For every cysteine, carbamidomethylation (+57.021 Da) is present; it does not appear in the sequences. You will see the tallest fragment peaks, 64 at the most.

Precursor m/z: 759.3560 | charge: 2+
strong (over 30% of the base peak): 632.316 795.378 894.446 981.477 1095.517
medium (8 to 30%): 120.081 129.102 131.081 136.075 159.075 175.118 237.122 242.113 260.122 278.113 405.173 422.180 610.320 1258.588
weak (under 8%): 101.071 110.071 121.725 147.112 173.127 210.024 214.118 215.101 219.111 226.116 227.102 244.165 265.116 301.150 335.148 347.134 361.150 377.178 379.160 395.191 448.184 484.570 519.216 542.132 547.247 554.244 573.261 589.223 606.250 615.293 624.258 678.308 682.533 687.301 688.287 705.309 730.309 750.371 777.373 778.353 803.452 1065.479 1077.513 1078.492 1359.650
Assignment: SATYNSVYPLSCR (secure, 99%)
Modifications: only the fixed ones
Matched intensity: 78%
Backbone bonds with an ion: 10 of 12
Protein match: GDSL esterase/lipase (AXG93_4874s1010, A0A176WER6)
Precursor neutral mass: 1516.697 Da
Residues the ladder does not order: S1-A2, P9-L10
Assignments: 795.38 [y6], 632.32 [y5], 1095.52 [y9], 894.45 [y7], 981.48 [y8], 136.08 [Imm-Y], 260.12 [b3], 175.12 [y1], 242.11 [b3-H2O], 159.08 [b2], 1258.59 [y10], 237.12 [TY-CO internal], 405.17 [b4-H2O], 131.08 [a2], 278.11 [YN internal], 422.18 [y3], 1078.49 [y9-NH3], 335.15 [y2], 379.16 [TYN internal], 615.29 [y5-NH3], 265.12 [TY internal], 301.15 [NSV internal], 519.22 [b5-H2O], 606.25 [b6-H2O], 1077.51 [y9-H2O], 778.35 [y6-NH3], 624.26 [b6], 777.37 [y6-H2O], 361.15 [LSC internal]

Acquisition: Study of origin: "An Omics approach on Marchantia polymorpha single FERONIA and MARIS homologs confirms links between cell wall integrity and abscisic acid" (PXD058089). Derived from Marchantia polymorpha. The sample: run type: fraction series; material: thallus with rhizoids; pooled conditions: Tak-1, Tak-2, Mpfer-1, Mpmri-1; extract: strong cation exchange fractionation; fraction: SCX fraction 7. Enzyme used for proteolysis: trypsin. MS2 spectra: HCD, acquired on Q Exactive Plus.